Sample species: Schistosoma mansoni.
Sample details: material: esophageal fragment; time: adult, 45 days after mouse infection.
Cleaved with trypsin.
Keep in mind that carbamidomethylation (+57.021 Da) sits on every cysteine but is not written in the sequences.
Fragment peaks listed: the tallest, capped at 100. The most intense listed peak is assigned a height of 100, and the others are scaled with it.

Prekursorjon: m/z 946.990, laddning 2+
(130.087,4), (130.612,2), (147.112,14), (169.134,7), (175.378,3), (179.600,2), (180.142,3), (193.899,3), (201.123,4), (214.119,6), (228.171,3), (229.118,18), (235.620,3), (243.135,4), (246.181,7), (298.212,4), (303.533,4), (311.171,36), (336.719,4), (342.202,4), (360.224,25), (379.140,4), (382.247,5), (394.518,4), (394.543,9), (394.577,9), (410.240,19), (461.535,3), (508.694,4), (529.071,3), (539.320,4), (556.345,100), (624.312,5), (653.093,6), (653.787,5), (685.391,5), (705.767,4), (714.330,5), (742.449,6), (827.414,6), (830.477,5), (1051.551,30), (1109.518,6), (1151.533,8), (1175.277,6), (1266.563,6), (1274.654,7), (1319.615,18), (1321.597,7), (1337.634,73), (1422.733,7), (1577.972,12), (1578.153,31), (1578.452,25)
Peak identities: {"147.112": "y1 +K", "246.181": "y2 +V", "360.224": "y3 +N", "556.345": "y5 +PV", "742.449": "y7 +SV", "1051.551": "y10 +GHD", "1422.733": "y13 +NEK", "229.118": "b2 +ID", "342.202": "b3 +L", "714.330": "b6 +ENE", "1151.533": "b10", "1337.634": "b12 +SV", "130.087": "y1-NH3", "228.171": "y2-H2O", "539.320": "y5-NH3", "1319.615": "b12-H2O", "201.123": "a2", "214.119": "internal VN", "243.135": "internal LE", "311.171": "internal PVN", "410.240": "internal VPVN"}
Candidate: IDLENEKGHDSVPVNVK [firm]
Elemental formula: C81H133N23O29
Monoisotopic mass: 1891.9640 Da
Explained intensity: 65%
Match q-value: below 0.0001
Precursor neutral mass: 1891.965 Da